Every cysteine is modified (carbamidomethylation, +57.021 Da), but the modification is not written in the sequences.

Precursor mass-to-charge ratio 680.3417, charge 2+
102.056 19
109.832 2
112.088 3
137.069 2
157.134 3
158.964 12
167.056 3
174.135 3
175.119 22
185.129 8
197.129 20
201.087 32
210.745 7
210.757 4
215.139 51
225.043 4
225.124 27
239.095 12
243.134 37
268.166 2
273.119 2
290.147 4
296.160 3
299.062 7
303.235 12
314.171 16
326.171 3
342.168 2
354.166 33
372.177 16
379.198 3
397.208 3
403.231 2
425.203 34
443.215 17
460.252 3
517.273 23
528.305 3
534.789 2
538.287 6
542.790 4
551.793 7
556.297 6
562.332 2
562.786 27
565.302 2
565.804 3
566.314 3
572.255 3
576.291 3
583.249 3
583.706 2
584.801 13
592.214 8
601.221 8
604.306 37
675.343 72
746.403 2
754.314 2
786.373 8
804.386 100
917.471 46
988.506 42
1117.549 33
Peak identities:
175.12: y1
290.15: y2
403.23: y3
460.25: y4
517.27: y5
604.31: y6
675.34: y7
804.39: y8
917.47: y9
988.51: y10
1117.55: y11
243.13: b2
372.18: b3
443.22: b4
556.30: b5
273.12: y2-NH3
786.37: y8-H2O
225.12: b2-H2O
354.17: b3-H2O
425.20: b4-H2O
538.29: b5-H2O
102.06: a1
215.14: a2
528.31: a5
157.13: internal AL-CO
185.13: internal AL
201.09: internal EA
296.16: internal LEA-H2O
314.17: internal LEA
112.09: imm. R-NH3
Best match: ELEALEASGGIDR [secure, 99%]
PTMs: none; Formula: C56H94N16O23; Monoisotopic mass: 1358.6678 Da; Precursor mass error: +0.8 ppm; Share of listed intensity explained: 79%; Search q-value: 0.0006; Precursor neutral mass: 1358.669 Da

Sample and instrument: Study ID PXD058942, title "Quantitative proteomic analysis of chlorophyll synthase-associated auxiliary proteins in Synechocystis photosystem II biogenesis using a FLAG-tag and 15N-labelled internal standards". Species sampled: Synechocystis sp. PCC 6803. Experimental condition: strain: FLAG-ChlG/ΔchlG/ΔhliC; genotype: FLAG-tagged ChlG, chlG deletion, hliC knockout; material: thylakoid membranes; treatment: high light (300 µmol photons m-2 s-1); time: 2 h high light; medium: BG11; extract: anti-FLAG pulldown of FLAG-ChlG complexes. Cleavage enzyme: trypsin. Instrument of acquisition: Q Exactive HF.